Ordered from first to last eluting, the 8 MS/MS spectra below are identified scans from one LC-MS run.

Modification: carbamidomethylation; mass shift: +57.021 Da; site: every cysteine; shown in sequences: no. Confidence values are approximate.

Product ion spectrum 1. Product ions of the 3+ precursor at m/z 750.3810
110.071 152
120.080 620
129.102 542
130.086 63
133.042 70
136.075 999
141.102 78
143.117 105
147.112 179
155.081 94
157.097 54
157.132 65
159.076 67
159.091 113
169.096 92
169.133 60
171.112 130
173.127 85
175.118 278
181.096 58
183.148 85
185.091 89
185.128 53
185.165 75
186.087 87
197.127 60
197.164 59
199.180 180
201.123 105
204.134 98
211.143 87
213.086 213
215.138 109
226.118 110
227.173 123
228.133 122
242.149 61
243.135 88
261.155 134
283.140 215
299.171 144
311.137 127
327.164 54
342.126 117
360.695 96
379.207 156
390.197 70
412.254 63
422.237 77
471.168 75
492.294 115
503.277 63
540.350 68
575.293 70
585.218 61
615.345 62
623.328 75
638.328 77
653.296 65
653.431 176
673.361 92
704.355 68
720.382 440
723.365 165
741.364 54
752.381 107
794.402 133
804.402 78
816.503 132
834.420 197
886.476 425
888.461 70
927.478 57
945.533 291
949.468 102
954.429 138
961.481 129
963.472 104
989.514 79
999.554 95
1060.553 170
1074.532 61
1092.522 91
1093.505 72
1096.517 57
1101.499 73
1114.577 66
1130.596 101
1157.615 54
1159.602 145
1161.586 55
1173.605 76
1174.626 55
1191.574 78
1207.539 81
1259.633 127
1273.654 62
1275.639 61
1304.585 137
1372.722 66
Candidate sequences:
1. KLIGGALYEPDEENPMLGFR (99%)
Elemental formula: C101H157N25O31S | Explained intensity: 38% | Order not fixed by the main ion series: K1-A6, G18-F19
What each peak is: y1 +R 175.12; y3 +GF 379.21; y4 +L 492.29; y5 +M 623.33; y6 +P 720.38; y6^2 360.70; y7 +N 834.42; y8 +E 963.47; y9 +E 1092.52; y10 +D 1207.54; y11 +P 1304.59; b6 540.35; b7 +L 653.43; b8 +Y 816.50; b9 +E 945.53; b11 +PD 1157.62; b3-H2O^2 169.13; int. GGA 186.09; int. IGG 228.13; int. GAL 242.15; int. IGGA 299.17; int. EPD 342.13; int. EPDE 471.17; F immonium 120.08; Y immonium 136.08

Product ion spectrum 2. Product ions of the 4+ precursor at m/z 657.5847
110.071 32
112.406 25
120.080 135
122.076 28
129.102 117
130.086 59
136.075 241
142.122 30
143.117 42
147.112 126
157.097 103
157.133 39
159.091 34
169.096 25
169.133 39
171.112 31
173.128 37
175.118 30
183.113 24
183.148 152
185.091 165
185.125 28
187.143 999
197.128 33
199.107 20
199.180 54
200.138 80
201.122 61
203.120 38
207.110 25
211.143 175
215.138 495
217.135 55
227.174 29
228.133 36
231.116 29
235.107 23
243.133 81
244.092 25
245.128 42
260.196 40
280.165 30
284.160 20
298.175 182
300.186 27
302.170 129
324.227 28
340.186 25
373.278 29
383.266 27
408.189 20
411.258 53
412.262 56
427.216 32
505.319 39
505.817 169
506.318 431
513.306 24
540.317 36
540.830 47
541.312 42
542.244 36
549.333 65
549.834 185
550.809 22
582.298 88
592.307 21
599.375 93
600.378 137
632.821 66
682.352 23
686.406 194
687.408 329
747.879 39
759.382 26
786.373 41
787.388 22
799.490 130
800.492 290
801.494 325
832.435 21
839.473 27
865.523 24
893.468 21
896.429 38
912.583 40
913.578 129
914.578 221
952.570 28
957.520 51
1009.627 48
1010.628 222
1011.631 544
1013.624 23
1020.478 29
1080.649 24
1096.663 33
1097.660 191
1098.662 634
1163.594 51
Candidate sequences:
1. NLDQAPFYAIMVTPAVHHTM[+15.9949]GGIK (90%)
Elemental formula: C118H183N31O33S2 | Explained intensity: 14% | Order not fixed by the main ion series: N1-L2, D3-A5, P6-F7, Y8-A9, P14-V16, H18-G22
What each peak is: y1 +K 147.11; y2 +I 260.20; y7 759.38; y8 +H 896.43; y11 +PAV 1163.59; y11^2 582.30; y12^2 +T 632.82; y13^2 +V 682.35; y14^2 +M 747.88; b2 +NL 228.13; b5 +DQA 542.24; b7 +PF 786.37; b9 +YA 1020.48; y1-H2O 129.10; y1-NH3 130.09; y3-NH3 300.19; y8-CH4SO 832.44; a2 200.14; H immonium 110.07; F immonium 120.08; Y immonium 136.08

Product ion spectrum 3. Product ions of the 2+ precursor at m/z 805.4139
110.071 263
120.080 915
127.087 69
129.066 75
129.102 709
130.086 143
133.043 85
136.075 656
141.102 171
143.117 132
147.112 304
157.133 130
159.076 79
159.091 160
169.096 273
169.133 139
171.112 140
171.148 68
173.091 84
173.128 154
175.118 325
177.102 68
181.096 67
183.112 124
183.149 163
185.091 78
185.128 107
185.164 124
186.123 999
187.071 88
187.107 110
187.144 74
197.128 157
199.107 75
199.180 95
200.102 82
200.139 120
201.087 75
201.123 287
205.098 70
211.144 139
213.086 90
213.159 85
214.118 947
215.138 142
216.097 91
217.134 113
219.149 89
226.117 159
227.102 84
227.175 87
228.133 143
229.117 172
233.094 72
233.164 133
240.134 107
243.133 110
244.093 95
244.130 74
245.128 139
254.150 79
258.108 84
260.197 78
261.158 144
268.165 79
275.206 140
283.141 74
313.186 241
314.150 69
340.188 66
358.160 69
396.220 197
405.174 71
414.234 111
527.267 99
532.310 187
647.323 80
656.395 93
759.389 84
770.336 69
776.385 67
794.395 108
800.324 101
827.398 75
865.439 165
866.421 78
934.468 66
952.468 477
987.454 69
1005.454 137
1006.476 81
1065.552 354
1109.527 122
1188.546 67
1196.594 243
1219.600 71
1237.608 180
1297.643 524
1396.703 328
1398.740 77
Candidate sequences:
1. NVVTMLSAFDAADKK (99%)
Elemental formula: C70H116N18O23S | Explained intensity: 45% | Order not fixed by the main ion series: N1-V2, F9-D10, A11-D13
What each peak is: y1 +K 147.11; y2 +K 275.21; y5 +AAD 532.31; y7 +FD 794.40; y8 +A 865.44; y9 +S 952.47; y10 +L 1065.55; y11 +M 1196.59; y12 +T 1297.64; y13 +V 1396.70; b2 +NV 214.12; b3 +V 313.19; b4 +T 414.23; y1-H2O 129.10; y1-NH3 130.09; y7-H2O 776.39; y9-H2O 934.47; b4-H2O 396.22; b5-H2O 527.27; a2 186.12; int. DAA 258.11; int. AFDA 405.17; F immonium 120.08

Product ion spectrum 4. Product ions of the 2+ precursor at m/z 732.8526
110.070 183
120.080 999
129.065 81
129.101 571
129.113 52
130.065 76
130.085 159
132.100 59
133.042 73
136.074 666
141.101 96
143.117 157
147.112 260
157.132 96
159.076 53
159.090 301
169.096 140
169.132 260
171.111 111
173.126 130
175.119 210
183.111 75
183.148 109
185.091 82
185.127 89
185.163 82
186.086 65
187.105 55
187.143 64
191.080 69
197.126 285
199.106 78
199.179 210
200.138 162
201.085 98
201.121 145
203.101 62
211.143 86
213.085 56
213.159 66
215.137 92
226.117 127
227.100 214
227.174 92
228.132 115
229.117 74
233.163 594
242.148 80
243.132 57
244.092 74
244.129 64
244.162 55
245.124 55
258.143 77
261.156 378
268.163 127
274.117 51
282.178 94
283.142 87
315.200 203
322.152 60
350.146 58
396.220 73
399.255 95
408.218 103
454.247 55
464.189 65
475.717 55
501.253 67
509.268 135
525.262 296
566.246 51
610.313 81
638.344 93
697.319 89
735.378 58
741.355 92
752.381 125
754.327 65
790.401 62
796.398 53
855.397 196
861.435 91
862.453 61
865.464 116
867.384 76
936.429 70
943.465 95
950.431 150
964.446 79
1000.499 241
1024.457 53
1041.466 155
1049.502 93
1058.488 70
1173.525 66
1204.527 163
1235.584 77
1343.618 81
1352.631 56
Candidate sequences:
1. IFYWNMTTFNK (99%)
Elemental formula: C71H97N15O17S | Explained intensity: 39% | Order not fixed by the main ion series: I1-F2
What each peak is: y1 +K 147.11; y3 +FN 408.22; y4 +T 509.27; y6 +MT 741.36; y8 +WN 1041.47; b2 +IF 261.16; b4 +YW 610.31; b6 +NM 855.40; b9 +TTF 1204.53; y1-H2O 129.10; y1-NH3 130.09; y2-NH3 244.13; y8-NH3 1024.46; a2 233.16; a3 396.22; int. YWN 464.19; F immonium 120.08; Y immonium 136.07; W immonium 159.09

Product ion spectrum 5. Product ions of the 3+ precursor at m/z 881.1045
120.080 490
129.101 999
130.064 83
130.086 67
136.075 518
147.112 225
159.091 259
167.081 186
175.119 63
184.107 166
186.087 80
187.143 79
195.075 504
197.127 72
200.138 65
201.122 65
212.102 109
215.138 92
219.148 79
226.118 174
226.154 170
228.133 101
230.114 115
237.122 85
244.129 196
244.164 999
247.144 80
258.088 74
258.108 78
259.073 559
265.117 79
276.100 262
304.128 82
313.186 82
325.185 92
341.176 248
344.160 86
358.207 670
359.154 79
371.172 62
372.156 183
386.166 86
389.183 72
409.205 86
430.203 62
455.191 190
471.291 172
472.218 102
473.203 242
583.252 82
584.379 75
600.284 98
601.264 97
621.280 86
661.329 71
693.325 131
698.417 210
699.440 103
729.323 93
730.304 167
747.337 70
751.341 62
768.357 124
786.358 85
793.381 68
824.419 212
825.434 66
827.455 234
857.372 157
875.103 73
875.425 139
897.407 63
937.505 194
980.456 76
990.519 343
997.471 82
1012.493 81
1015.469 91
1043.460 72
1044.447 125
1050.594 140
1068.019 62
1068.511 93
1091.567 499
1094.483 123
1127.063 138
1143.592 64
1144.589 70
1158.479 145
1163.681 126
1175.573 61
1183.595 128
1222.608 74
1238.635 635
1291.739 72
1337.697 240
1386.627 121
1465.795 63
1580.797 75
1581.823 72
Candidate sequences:
1. QM[+15.9949]LTQEQWDKVFTYENLINPK (99%)
Elemental formula: C119H181N29O37S | Explained intensity: 75% | Order not fixed by the main ion series: Q1-M2, T4-Q5, Q7-D9
What each peak is: y1 +K 147.11; y2 +P 244.16; y3 +N 358.21; y4 +I 471.29; y5 +L 584.38; y6 +N 698.42; y7 +E 827.46; y8 +Y 990.52; y9 +T 1091.57; y10 +F 1238.64; y11 +V 1337.70; y12 +K 1465.80; y16^2 1012.49; y18^2 +TQ 1127.06; y19^2 +L 1183.60; b2 +QM[+15.9949] 276.10; b3 +L 389.18; b6 +TQE 747.34; y1-H2O 129.10; y1-NH3 130.09; y2-H2O 226.15; y3-NH3 341.18; y17-NH3^2 1068.02; b2-CH4SO 212.10; b2-H2O 258.09; b2-NH3 259.07; b3-CH4SO 325.19; b3-H2O 371.17; b3-NH3 372.16; b4-H2O 472.22; b4-NH3 473.20; b5-H2O 600.28; b5-NH3 601.26; b6-H2O 729.32; b6-NH3 730.30; b7-H2O 857.37; b8-CH4SO 997.47; b8-H2O 1043.46; b8-NH3 1044.45; b9-H2O 1158.48; b11-NH3 1386.63; b11-H2O^2 693.33; prec-H2O^3 875.10; prec-NH3^3 875.43; int. LT-CO 187.14; int. LT-H2O 197.13; int. NL-CO 200.14; int. LT 215.14; int. VF-CO 219.15; int. NL 228.13; int. TQ 230.11; int. TY-CO 237.12; int. DK 244.13; int. VF 247.14; int. QE 258.11; int. TY 265.12; int. TQE 359.15; int. QEQ 386.17; F immonium 120.08; Y immonium 136.08; W immonium 159.09; y17-NH3^2 iso1 1068.51
Looks chimeric with: GQTGQQLLLGAYSALSR (2+), giving y1 175.12; b2 186.09; y8 824.42; y9 937.51; y10 1050.59; y12 1291.74

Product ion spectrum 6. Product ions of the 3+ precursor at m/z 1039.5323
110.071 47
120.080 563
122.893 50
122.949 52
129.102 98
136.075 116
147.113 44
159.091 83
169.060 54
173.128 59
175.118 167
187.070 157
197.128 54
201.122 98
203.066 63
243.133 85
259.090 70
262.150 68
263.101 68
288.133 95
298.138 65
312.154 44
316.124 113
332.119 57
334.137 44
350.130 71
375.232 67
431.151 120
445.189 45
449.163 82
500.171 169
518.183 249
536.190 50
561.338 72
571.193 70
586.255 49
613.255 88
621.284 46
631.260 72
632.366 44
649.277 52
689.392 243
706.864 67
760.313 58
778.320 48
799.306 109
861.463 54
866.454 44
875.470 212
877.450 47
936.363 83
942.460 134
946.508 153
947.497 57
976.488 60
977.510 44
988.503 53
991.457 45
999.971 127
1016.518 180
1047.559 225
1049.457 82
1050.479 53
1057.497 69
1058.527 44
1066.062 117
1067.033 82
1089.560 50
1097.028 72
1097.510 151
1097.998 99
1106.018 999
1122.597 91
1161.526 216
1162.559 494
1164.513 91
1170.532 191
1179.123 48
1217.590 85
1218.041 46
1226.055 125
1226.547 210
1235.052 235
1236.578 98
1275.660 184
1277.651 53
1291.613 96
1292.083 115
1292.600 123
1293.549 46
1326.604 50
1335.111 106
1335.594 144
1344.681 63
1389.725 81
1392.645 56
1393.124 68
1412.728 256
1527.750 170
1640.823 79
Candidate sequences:
1. VSGNAGCNLLVGGWTLQGDKLDLSQLGSTR (90%)
Elemental formula: C132H218N40O45S | Explained intensity: 12% | Order not fixed by the main ion series: V1-A5, G6-N8, G12-W14, T15-Q17, G18-K20, L23-T29
What each peak is: y1 +R 175.12; y8 861.46; y9 +D 976.49; y10 +L 1089.56; y13 +GDK 1389.73; y16^2 +TLQ 866.45; y19^2 +GGW 1016.52; y20^2 +V 1066.06; y21^2 +L 1122.60; y22^2 +L 1179.12; y25^2 +GCN 1344.68; b8 760.31; b28-NH3^2 1412.73; W immonium 159.09

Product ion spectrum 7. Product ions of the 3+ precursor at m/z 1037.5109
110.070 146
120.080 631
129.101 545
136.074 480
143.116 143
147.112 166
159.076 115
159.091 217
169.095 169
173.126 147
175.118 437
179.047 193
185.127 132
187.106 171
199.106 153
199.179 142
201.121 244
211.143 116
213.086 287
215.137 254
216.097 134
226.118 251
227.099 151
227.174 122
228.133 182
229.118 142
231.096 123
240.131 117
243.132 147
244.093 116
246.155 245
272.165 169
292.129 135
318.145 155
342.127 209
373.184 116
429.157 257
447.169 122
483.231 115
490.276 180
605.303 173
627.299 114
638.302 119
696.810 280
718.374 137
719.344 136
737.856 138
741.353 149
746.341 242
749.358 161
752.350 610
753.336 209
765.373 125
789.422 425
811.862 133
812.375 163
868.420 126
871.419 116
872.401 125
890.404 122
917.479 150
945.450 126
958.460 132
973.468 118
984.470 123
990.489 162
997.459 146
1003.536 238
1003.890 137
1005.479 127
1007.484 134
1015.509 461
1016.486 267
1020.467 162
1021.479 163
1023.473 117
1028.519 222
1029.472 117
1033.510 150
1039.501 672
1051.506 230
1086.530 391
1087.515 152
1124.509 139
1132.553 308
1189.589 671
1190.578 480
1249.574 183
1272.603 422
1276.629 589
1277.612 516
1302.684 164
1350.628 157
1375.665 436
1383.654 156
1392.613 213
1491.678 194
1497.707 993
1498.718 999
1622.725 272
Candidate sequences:
1. IETDHGVPTTPDEVMIVSGSQQALDMIAR (99%)
Elemental formula: C131H216N36O47S2 | Explained intensity: 32% | Order not fixed by the main ion series: I1-E2, T3-V7, P8-T10, P11-E13, S20-Q21, M26-I27
What each peak is: y1 +R 175.12; y2 +A 246.16; y4 +MI 490.28; y5 +D 605.30; y6 +L 718.37; y7 +A 789.42; y8 +Q 917.48; y10 +SQ 1132.55; y11 +G 1189.59; y12 +S 1276.63; b2 +IE 243.13; b7 752.35; b10 +PTT 1051.51; b13 +PDE 1392.61; b13^2 696.81; b14 +V 1491.68; b14^2 746.34; b15 +M 1622.73; b15^2 811.86; b16^2 +I 868.42; y9-NH3 1028.52; y18-NH3^2 973.47; y19-H2O^2 1021.48; y26-NH3^2 1375.67; b6-H2O^2 318.15; a2 215.14; int. PDE 342.13; H immonium 110.07

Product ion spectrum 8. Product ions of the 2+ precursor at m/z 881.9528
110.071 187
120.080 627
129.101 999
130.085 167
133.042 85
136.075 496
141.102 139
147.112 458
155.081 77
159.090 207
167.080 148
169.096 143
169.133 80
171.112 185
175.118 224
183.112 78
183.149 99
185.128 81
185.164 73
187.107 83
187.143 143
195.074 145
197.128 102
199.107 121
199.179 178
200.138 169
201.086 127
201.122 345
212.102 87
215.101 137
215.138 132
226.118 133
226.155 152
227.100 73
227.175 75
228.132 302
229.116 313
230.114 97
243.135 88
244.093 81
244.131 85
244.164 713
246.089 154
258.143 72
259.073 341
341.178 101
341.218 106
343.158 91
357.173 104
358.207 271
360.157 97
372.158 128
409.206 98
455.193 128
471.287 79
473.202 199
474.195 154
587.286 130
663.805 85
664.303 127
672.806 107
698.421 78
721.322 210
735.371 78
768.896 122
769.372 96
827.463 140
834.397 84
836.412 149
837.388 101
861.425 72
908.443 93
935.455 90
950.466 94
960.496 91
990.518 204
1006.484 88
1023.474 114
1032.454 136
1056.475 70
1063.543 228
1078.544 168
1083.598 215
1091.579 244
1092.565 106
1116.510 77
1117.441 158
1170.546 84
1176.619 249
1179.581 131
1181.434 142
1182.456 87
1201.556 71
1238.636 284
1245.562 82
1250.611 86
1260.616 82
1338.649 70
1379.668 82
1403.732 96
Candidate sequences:
1. DLMNLLNLTEKEAMK (99%)
Elemental formula: C75H131N19O25S2 | Explained intensity: 22% | Order not fixed by the main ion series: D1-L2, N7-L8, E10-M14
What each peak is: y1 +K 147.11; y6 735.37; y7 +T 836.41; y9 +NL 1063.54; y10 +L 1176.62; y12 +NL 1403.73; b2 +DL 229.12; b3 +M 360.16; b4 +N 474.20; b5 +L 587.29; y1-H2O 129.10; y1-NH3 130.09; a2 201.12

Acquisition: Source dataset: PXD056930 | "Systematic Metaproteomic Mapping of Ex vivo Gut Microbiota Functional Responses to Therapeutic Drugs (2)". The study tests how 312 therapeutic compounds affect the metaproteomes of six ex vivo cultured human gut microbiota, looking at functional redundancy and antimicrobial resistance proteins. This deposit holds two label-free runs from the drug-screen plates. Sample details: organism: human gut metagenome; material: feces (ex vivo cultured gut microbiota). The peptides result from digestion with trypsin. The peptide ions were fragmented by HCD; the mass spectrometer was Orbitrap Exploris 480.